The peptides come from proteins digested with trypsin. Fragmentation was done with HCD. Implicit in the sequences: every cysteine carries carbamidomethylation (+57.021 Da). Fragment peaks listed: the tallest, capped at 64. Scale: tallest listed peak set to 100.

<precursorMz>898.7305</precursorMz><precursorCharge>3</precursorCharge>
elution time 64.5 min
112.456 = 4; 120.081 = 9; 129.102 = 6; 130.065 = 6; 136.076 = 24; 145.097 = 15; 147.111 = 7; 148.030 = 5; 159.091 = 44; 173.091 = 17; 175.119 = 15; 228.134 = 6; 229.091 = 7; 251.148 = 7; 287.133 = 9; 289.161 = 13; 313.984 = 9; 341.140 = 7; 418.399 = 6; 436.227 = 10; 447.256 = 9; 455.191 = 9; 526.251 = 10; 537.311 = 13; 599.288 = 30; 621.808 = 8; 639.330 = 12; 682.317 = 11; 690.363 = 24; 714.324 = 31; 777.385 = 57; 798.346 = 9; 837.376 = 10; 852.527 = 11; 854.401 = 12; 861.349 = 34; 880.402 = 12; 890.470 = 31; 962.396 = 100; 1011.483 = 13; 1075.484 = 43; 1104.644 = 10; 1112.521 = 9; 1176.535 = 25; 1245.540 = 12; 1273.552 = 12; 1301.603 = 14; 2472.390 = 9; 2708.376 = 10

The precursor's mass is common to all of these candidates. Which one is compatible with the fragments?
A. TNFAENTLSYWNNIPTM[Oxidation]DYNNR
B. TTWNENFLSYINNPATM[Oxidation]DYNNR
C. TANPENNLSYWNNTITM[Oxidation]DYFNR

The answer is C, TANPENNLSYWNNTITM[Oxidation]DYFNR. Number of matched b and y ions: 2 for A, 2 for B and 12 for C.

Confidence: secure, 99%
Peak identities:
| m/z | ion |
|---|---|
| 120.08 | immonium F |
| 136.08 | immonium Y |
| 145.10 | a2 |
| 159.09 | immonium W |
| 173.09 | b2 |
| 175.12 | y1 |
| 228.13 | internal NL |
| 229.09 | internal NN |
| 287.13 | b3 |
| 289.16 | y2 |
| 436.23 | y3 |
| 599.29 | y4 |
| 714.32 | y5 |
| 837.38 | b8-NH3 |
| 854.40 | b8 |
| 861.35 | y6 |
| 962.40 | y7 |
| 1011.48 | y8-CH4SO |
| 1075.48 | y8 |
| 1176.54 | y9 |
| 1273.55 | b11-NH3 |